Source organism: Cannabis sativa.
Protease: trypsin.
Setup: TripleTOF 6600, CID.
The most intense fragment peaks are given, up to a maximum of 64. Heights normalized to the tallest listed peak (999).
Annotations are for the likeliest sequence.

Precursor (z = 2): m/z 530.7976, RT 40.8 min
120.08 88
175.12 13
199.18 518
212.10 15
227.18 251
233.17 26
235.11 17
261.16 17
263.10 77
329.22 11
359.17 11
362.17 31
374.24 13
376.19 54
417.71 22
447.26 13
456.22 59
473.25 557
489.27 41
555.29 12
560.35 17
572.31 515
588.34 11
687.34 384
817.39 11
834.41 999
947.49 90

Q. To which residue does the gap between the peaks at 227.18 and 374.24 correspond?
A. A residue mass of 147.07, that of phenylalanine (F), matches the observed gap of 147.06.

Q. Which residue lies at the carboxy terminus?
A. The residue is arginine (R).

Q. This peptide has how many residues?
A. 9 residues long.

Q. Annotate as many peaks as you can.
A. 120.08 F immonium, 175.12 y1, 199.18 a2, 212.10 internal PN, 227.18 b2, 233.17 internal LF-CO, 235.11 internal FD-CO, 261.16 internal LF, 263.10 internal FD, 359.17 y3-NH3, 374.24 b3, 376.19 internal LFD, 417.71 y7++, 456.22 y4-NH3, 473.25 y4, 489.27 b4, 555.29 y5-NH3, 560.35 a5, 572.31 y5, 588.34 b5, 687.34 y6, 817.39 y7-NH3, 834.41 y7, 947.49 y8

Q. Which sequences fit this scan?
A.
1. LLFDVPNSR, probability 99%

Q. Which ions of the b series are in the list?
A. b2, b3, b4 and b5.

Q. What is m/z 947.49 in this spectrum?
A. The m/z 947.49 peak is y8, meaning the last 8 residues (LFDVPNSR), charge 1+.

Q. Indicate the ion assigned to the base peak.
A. m/z: 834.41 | Ion: y7 | Description: the last 7 residues (FDVPNSR), charge 1+

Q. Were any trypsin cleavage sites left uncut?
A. Count: 0.